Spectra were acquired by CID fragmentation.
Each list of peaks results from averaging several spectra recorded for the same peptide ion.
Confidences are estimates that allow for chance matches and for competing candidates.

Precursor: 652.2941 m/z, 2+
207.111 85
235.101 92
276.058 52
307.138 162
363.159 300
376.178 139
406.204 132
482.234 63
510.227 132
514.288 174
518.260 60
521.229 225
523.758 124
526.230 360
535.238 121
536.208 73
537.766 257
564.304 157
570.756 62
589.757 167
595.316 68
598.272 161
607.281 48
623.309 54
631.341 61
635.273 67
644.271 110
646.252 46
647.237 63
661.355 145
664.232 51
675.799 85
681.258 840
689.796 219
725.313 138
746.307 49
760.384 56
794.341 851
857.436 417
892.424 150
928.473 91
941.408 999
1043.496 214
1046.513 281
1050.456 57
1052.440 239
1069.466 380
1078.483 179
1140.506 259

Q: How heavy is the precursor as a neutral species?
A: Neutral mass = 2 × (m/z − 1.00728) = 1302.574 Da.

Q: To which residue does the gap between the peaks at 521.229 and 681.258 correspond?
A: Delta = 160.029; match: cysteine (C) with carbamidomethylation (residue mass 160.031).

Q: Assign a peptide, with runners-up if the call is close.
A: YAQFLC(cam)DVC(cam)K (prob. 99%)

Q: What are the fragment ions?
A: y2 307.138, y3 406.204, y4 521.229, y5 681.258, y6 794.341, y7 941.408, y8 1069.466, y8^2 535.238, y9 1140.506, y9^2 570.756, b2 235.101, b3 363.159, b4 510.227, b5 623.309, y5-17 664.232, y8-17 1052.440, y8-18^2 526.230, a2 207.111, a4 482.234, a5 595.316, C(cam)D internal 276.058, FLC(cam)D internal 536.208

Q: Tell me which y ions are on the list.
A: y2, y3, y4, y5, y6, y7, y8 and y9.

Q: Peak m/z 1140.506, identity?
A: m/z 1140.506 is labelled y9, which refers to the last 9 residues (AQFLCDVCK), charge 1+.

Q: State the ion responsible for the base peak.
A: m/z 941.408 = y7; the last 7 residues (FLCDVCK), charge 1+.

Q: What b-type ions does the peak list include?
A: b2, b3, b4 and b5.